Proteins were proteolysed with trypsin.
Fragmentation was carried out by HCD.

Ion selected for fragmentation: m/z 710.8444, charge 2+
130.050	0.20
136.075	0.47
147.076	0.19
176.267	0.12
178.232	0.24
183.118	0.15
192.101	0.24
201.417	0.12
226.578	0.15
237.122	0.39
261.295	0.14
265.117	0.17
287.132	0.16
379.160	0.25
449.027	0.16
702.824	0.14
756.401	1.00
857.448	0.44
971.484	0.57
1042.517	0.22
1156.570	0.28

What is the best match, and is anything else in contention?
YTNANTPDRLQQ
Probability correct: 0.99

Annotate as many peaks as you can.
130.05 → y1-NH3
136.08 → imm Y
147.08 → y1
237.12 → a2
265.12 → b2
287.13 → int. TNA
379.16 → b3
756.40 → y6
857.45 → y7
971.48 → y8
1042.52 → y9
1156.57 → y10

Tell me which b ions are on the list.
b2 and b3.

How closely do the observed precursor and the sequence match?
The theoretical value, m/z 710.8444, yields a relative error of 0.0 ppm.

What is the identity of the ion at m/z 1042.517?
The annotation at m/z 1042.517 is y9, which stands for the last 9 residues (ANTPDRLQQ), charge 1+.

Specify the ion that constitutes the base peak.
The ion observed at m/z 756.401 is y6. It represents the last 6 residues (PDRLQQ), charge 1+.